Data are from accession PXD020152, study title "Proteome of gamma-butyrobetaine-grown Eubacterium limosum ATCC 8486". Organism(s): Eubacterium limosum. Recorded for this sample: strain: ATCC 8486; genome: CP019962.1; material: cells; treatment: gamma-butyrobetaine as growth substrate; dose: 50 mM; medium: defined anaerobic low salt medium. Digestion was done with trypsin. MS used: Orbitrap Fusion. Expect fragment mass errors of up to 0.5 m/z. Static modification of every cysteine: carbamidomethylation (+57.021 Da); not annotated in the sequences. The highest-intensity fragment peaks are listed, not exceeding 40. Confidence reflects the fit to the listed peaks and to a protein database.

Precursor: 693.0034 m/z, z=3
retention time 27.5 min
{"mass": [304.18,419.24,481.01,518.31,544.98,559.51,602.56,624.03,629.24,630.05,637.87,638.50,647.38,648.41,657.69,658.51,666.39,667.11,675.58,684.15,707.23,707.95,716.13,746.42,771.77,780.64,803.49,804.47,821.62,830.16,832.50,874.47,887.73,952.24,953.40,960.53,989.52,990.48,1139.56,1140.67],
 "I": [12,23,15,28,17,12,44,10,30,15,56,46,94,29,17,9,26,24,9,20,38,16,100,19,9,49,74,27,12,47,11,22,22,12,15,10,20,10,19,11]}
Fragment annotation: y2 +ER at 304.18, y3 +D at 419.24, y4 +V at 518.31, y5 +E at 647.38, y6 +V at 746.42, y7 +G at 803.49, y8 +A at 874.47, y9 +D at 989.52, y10^2+ +Q at 559.51, b7 at 832.50, b9 +GA at 960.53, b9^2+ at 481.01, b10^2+ +Q at 544.98, b11^2+ +D at 602.56, b12^2+ +A at 637.87, b13^2+ +G at 666.39, b14^2+ +V at 716.13, b15^2+ +E at 780.64, b16^2+ +V at 830.16, b17^2+ +D at 887.73, b18^2+ or y18-H2O^2+ at 952.24, y5 iso1 at 648.41, y7 iso1 at 804.47, y9 iso1 at 990.48
Proposed sequence: RSFVDNLGAQDAGVEVDER, confident
Elemental formula: C86H137N27O33
Calculated monoisotopic mass: 2075.9872 Da
Matched intensity: 72%
Cleavages seen: 10 of 18
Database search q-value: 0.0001
Precursor neutral mass: 2075.988 Da